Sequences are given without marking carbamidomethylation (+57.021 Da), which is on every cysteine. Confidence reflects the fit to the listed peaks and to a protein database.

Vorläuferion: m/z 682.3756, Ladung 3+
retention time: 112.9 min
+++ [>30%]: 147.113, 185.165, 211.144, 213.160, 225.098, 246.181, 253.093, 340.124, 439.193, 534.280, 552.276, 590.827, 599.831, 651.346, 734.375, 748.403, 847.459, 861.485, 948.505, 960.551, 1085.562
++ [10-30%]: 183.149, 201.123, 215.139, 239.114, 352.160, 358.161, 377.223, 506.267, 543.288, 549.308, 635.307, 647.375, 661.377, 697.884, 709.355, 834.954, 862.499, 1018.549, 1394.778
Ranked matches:
1. VLSHDVPLVHTIVEEMVK (firm, 99%)
PTMs: none
Chemical formula: C92H153N23O27S
Calculated monoisotopic mass: 2044.1027 Da
Matched intensity: 95%
Cleavages seen: 14 of 17
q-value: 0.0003
Precursor neutral mass: 2044.105 Da
Order not fixed by the main ion series: V1-L2, S3-D5
Assignments: 651.346 -> b6 | 340.124 -> internal-SHD | 185.165 -> a2 | 147.113 -> y1 | 948.505 -> y8 | 552.276 -> b5 | 225.098 -> internal-SH | 439.193 -> internal-SHDV | 861.485 -> b8 | 847.459 -> y7 | 534.280 -> y9-H2O(2+) | 599.831 -> b11(2+) | 960.551 -> b9 | 246.181 -> y2 | 1085.562 -> y9 | 213.160 -> b2 | 734.375 -> y6 | 590.827 -> b11-H2O(2+) | 748.403 -> b7 | 211.144 -> internal-PL | 253.093 -> internal-HD | 543.288 -> y9(2+) | 697.884 -> y12(2+) | 183.149 -> internal-PL-CO | 239.114 -> internal-HT | 377.223 -> y3 | 1394.778 -> y12 | 201.123 -> internal-LS | 506.267 -> y4 | 635.307 -> y5 | 549.308 -> b10(2+) | 358.161 -> internal-VEE | 647.375 -> b12-H2O(2+) | 352.160 -> internal-HDV | 215.139 -> internal-TI | 834.954 -> b15(2+)

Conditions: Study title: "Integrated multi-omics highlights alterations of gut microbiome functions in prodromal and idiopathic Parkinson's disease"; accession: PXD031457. The peptides come from proteins digested with trypsin. MS instrument: Q Exactive HF.